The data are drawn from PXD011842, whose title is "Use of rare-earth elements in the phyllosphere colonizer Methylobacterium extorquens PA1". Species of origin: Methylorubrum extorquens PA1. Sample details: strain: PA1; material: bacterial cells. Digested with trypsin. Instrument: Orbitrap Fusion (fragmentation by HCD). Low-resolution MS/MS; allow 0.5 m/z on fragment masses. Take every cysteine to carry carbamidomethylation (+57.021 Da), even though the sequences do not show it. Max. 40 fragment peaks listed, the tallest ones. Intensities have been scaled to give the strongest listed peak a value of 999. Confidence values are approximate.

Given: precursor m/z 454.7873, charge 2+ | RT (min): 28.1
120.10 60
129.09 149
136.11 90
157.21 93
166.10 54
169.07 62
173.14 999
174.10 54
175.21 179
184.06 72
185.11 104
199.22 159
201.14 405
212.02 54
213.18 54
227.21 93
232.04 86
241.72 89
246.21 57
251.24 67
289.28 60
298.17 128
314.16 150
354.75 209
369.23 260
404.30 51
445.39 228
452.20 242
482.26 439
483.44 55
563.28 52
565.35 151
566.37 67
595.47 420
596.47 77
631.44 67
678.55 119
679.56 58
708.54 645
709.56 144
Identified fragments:
m/z 173.14: a(2)
m/z 708.54: y(6)
m/z 482.26: y(4)
m/z 595.47: y(5)
m/z 201.14: b(2)
m/z 369.23: y(3)
m/z 354.75: y(6)(2+)
m/z 175.21: y(1)
m/z 314.16: b(3)
m/z 709.56: y(6)+i
m/z 298.17: y(5)(2+)
m/z 157.21: y(1)-H2O
m/z 241.72: y(4)(2+)
m/z 232.04: y(2)
m/z 596.47: y(5)+i
m/z 483.44: y(4)+i
m/z 404.30: y(7)(2+)
Proposed peptide: TVLLLHGR
Confidence in the match: 99%
Not ruled out: -
PTMs: none
Chemical formula: C41H73N13O10
Theoretical neutral mass: 907.5603 Da
Precursor error: -0.3 ppm
Matched intensity: 67%
Bonds covered: 7 of 7